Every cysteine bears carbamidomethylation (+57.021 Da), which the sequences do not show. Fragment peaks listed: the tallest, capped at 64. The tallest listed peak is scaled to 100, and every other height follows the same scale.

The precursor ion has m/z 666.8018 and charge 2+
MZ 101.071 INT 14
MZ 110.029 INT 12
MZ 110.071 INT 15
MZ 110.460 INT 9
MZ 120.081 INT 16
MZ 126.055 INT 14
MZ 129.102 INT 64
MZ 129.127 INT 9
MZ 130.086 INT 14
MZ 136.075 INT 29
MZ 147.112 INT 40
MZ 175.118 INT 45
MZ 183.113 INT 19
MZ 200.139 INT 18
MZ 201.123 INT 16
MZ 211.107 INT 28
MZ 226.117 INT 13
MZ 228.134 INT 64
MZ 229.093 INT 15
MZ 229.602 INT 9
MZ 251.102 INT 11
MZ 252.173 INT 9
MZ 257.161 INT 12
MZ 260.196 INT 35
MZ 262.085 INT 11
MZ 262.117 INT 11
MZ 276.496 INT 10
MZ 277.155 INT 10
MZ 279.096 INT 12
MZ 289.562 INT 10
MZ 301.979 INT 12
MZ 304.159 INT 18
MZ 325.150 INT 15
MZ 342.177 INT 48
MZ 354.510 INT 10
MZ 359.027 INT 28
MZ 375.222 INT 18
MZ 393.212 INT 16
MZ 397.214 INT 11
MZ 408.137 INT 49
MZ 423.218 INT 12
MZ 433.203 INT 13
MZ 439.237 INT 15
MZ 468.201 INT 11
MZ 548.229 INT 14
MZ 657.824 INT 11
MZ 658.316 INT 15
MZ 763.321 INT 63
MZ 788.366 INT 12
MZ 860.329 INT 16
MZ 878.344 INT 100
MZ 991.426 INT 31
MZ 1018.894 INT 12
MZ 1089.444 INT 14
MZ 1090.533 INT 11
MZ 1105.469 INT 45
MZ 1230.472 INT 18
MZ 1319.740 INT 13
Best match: LNNLDTNDEER
P(correct): 99%
Also possible: none
Molecular formula: C52H85N17O24
Precursor error: -4.7 ppm
Bond coverage: 8 of 10
From protein: Uncharacterized protein LOC116307082 (LOC116307082, A0A6P8J0Q9)
Protein positions: 261-271
Order taken from the database: L1-N2, T6-N7
Annotation: [(175.118, "y1"), (200.139, "a2"), (211.107, "b2-17"), (228.134, "b2"), (229.093, "int NN"), (304.159, "y2"), (325.150, "b3-17"), (342.177, "b3"), (433.203, "y3"), (548.229, "y4"), (763.321, "y6"), (860.329, "y7-18"), (878.344, "y7"), (991.426, "y8"), (1105.469, "y9")]

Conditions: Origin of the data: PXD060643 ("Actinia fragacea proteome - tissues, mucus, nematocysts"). The sample was obtained from Actinia fragacea. Sample conditions: material: nematocysts; extract: SDT buffer protein extract, trypsin digest. The digestion used trypsin. Spectrometer: Q Exactive HF.